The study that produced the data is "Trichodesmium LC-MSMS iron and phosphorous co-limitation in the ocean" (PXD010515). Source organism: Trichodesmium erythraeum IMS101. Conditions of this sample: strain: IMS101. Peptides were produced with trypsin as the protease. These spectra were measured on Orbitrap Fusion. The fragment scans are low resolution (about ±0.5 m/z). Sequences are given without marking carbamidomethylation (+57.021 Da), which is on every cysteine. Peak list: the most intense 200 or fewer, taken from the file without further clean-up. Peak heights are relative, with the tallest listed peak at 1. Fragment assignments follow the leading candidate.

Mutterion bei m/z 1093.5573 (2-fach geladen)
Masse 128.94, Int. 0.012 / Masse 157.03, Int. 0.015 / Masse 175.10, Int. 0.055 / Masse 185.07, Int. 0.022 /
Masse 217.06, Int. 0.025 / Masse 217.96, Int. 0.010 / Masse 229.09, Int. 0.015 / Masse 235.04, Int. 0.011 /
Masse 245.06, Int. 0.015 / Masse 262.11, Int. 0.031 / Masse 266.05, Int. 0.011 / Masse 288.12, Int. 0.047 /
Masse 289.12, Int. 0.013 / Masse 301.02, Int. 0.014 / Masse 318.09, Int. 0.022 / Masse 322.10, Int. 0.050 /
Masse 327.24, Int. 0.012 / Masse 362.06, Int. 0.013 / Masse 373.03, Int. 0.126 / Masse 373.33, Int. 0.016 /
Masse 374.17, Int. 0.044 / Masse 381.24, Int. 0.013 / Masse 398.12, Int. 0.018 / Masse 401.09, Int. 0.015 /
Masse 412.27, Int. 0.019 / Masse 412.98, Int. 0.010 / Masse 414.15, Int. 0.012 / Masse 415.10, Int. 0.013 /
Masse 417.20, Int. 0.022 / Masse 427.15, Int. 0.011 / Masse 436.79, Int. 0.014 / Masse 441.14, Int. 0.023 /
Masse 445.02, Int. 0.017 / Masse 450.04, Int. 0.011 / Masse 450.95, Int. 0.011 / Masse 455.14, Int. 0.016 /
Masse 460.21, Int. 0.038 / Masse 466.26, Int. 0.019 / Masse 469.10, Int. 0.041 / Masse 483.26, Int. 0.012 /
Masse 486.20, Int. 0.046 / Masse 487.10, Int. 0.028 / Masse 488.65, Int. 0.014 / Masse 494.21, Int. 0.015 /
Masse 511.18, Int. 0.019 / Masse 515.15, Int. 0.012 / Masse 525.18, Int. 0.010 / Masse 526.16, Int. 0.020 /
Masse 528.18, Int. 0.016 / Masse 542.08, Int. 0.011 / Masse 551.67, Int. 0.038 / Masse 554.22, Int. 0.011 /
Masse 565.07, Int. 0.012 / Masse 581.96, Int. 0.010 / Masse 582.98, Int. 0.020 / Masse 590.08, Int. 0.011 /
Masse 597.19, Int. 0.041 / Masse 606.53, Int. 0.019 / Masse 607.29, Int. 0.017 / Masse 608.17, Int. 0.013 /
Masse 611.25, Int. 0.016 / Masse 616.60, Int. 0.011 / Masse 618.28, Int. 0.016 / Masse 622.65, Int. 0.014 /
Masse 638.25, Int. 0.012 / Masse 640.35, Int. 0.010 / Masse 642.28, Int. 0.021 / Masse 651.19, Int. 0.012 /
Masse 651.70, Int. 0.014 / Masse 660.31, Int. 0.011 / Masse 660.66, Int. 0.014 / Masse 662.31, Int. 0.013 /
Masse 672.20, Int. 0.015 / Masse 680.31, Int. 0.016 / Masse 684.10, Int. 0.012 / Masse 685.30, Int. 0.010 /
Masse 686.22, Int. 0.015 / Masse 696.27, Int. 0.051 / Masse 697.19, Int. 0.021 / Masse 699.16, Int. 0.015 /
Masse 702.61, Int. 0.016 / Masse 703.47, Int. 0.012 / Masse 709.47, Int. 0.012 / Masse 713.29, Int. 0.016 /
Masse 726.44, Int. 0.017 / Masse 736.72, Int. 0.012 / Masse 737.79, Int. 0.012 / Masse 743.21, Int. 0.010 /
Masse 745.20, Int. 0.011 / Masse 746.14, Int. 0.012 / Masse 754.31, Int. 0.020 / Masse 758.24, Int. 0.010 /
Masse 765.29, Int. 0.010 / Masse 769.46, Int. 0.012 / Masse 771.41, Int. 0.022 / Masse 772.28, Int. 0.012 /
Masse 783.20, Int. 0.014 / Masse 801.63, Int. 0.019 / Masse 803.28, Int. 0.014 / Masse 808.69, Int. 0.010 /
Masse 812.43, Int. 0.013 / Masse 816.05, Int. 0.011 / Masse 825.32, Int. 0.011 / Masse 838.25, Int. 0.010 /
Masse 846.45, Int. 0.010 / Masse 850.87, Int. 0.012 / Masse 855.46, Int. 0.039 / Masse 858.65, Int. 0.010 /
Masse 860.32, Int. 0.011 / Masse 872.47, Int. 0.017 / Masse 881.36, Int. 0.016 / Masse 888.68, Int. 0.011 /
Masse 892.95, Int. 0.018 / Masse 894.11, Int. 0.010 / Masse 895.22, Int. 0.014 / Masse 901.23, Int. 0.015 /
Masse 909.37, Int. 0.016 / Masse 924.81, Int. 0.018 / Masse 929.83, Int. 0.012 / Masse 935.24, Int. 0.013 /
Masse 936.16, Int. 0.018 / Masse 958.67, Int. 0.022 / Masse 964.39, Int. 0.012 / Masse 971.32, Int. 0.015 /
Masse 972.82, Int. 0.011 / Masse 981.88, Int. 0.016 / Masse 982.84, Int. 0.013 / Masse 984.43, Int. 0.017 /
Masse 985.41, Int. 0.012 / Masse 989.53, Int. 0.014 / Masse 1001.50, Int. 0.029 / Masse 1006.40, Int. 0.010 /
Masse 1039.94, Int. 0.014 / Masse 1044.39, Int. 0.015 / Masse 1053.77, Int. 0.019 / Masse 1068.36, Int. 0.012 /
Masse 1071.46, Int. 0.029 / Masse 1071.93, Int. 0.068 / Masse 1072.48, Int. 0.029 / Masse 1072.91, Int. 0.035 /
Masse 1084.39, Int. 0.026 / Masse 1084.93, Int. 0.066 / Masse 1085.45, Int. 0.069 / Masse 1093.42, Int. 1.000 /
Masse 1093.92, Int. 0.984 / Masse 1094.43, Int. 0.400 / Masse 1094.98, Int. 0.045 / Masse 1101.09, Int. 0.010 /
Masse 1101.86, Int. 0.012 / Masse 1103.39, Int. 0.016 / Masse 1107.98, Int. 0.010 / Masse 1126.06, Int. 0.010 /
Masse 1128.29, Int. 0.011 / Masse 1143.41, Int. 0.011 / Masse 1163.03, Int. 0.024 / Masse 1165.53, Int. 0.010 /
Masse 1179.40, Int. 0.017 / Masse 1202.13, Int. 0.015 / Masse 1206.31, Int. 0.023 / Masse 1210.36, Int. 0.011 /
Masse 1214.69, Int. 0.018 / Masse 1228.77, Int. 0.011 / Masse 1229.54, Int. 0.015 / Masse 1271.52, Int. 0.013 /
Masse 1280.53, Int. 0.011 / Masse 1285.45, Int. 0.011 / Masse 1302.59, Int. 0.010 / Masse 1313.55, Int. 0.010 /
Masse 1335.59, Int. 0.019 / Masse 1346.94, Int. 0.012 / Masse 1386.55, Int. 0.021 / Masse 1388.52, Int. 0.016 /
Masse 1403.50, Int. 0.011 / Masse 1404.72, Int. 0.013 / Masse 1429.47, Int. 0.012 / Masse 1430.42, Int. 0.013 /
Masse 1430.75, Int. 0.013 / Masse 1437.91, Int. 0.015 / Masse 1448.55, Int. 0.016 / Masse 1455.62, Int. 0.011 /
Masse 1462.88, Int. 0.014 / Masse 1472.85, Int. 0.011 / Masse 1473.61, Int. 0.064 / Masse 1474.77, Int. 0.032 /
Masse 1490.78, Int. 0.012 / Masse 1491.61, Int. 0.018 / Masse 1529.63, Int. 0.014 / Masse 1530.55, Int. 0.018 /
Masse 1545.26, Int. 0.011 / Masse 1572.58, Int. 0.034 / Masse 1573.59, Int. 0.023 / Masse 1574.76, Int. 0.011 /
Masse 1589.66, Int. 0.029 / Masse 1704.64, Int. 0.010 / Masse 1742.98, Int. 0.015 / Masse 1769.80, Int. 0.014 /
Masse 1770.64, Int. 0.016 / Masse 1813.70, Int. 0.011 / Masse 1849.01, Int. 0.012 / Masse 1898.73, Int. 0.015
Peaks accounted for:
1473.61	y13-NH3
175.10	y1
696.27	b6
322.10	b3
288.12	y2
469.10	b4
597.19	b5
1474.77	y13-NH3 M+1
1001.50	y8
1589.66	y14
441.14	a4
417.20	y3
697.19	b6 M+1
984.43	y8-NH3
872.47	y7
528.18	y4-H2O
1770.64	b16 M+1
157.03	y1-H2O
1769.80	b16
1490.78	y13
985.41	y8-NH3 M+1
1302.59	y11
765.29	b7-H2O
Rank 1: (-17.03)-QLPFQVSTAETEAVREELR
Probability correct: 99%
Modified residues: cyclisation to pyroglutamate on the N-terminus
Formula: C95H152N26O33
Calculated monoisotopic mass: 2185.1015 Da
Mass error: -0.7 ppm
Backbone bonds with an ion: 10 of 18
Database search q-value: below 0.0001
Protein match: Aspartate--tRNA(Asp/Asn) ligase (aspS, Q112K0)
Protein positions: 109-127
Observed mass: 2185.100 Da